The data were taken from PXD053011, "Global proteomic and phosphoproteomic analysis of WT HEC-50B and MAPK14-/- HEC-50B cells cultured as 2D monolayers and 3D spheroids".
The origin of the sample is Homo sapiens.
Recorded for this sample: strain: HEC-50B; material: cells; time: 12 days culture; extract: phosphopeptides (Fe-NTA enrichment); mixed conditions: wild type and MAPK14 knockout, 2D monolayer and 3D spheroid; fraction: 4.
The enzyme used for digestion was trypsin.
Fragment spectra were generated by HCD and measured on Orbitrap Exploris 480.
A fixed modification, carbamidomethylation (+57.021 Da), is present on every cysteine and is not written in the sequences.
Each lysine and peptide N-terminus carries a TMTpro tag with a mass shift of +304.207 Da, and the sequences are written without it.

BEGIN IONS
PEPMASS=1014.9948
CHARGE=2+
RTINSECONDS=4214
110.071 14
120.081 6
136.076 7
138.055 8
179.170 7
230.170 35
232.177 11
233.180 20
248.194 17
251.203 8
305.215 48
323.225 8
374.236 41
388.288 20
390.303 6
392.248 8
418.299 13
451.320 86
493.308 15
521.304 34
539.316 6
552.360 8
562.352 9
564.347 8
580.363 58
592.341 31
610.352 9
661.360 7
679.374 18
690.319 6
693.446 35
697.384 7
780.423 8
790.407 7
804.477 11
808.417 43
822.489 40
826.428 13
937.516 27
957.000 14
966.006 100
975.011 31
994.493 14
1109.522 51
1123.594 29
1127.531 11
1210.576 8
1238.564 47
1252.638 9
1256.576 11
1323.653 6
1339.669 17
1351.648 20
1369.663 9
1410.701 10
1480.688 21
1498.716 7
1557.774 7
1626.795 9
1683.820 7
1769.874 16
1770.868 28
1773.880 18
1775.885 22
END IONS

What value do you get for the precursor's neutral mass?
In daltons, 2027.975, from (m/z − 1.00728) × 2.

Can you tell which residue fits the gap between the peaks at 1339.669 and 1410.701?
The two peaks differ by 71.032; this matches alanine (A), residue mass 71.037.

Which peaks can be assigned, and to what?
451.320	y1
580.363	y2
693.446	y3
822.489	y4
937.516	y5
1123.594	y6
1252.638	y7
1339.669	y8
1410.701	y9
1557.774	y10
690.319	b3
562.352	y2-H2O
804.477	y4-H2O
521.304	b2-H3PO4
592.341	b3-H3PO4
679.374	b4-H3PO4
808.417	b5-H3PO4
994.493	b6-H3PO4
1109.522	b7-H3PO4
1238.564	b8-H3PO4
1351.648	b9-H3PO4
1480.688	b10-H3PO4
966.006	precursor-H3PO4 2+
120.081	imm. F
305.215	intact tag

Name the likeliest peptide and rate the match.
S(+79.97)FASEWDEIEK
Est. probability: 99%

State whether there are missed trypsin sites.
None present.

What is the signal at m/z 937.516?
The peak at m/z 937.516 comes from y5, that is, the last 5 residues (DEIEK), charge 1+.